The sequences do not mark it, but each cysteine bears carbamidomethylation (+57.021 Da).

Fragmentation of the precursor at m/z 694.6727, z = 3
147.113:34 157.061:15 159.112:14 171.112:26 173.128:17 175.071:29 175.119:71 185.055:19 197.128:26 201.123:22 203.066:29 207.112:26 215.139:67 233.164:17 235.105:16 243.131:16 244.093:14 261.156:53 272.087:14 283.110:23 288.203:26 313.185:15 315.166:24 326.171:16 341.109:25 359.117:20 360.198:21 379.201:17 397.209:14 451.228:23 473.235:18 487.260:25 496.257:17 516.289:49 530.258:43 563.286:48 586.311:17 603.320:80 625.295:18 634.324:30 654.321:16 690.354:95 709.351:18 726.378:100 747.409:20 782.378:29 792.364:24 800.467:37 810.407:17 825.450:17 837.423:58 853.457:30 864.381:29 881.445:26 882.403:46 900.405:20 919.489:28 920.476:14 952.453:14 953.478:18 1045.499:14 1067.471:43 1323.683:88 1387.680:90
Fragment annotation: 147.113: y1 +K; 261.156: y2 +N; 473.235: y4 +PD; 530.258: y5 +G; 315.166: y6 2+ +V; 726.378: y7 +P; 825.450: y8 +V; 203.066: b2 +DS; 709.351: y7-NH3; 185.055: b2-H2O; 272.087: b3-H2O; 359.117: b4-H2O; 175.071: a2
ID: DSSSVASSGTLHQVPVGPDNK (prob. 90%)
Intensity explained: 21%
Precursor neutral mass: 2080.996 Da
Likely also present: LTGSHETSSINDFSSGVANR (3+, m/z 693.66): 175.119: y1; 215.139: b2; 360.198: y3; 516.289: y5; 603.320: y6; 625.295: b6; 690.354: y7; 837.423: y8; 900.405: b9; 952.453: y9

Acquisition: This sample is of Schistosoma mansoni origin. Experimental condition: material: male head; time: adult, 45 days after mouse infection; sex: male. Peptides were generated by digestion with trypsin.